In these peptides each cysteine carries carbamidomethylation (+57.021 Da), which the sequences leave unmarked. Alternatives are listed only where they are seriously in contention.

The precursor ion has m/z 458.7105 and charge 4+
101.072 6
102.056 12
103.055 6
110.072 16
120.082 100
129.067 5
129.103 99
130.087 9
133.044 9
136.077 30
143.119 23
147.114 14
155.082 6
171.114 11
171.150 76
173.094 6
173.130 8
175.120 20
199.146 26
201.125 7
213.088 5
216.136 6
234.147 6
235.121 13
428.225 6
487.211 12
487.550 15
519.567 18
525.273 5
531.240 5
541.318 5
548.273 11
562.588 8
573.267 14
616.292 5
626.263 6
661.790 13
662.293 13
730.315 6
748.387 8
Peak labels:
* 102.056 = Imm-E
* 110.072 = Imm-H
* 120.082 = Imm-F
* 133.044 = Imm-C(cam)
* 175.120 = y1
* 487.211 = y13(3+)
* 487.550 = y13(3+) iso1
* 519.567 = y14(3+)
* 573.267 = y5
* 626.263 = y11(2+)
* 661.790 = y12(2+)
* 662.293 = y12(2+) iso1
* 730.315 = y13(2+)
Peptide call: FGAPHASESCSKN[Deamidated]GPER, probable
PTMs: deamidation on N13 | Molecular formula: C75H114N24O28S | Monoisotopic mass: 1830.7955 Da | Precursor error: +9.5 ppm | Bond coverage: 6 of 16 | Measured neutral mass: 1830.813 Da

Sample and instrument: Taxonomy: Homo sapiens. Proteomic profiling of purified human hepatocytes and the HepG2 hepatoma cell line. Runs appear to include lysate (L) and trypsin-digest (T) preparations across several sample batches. Sample conditions: method: Q Exactive, LC-MS/MS. enzyme=trypsin. Note that fragmentation was by HCD.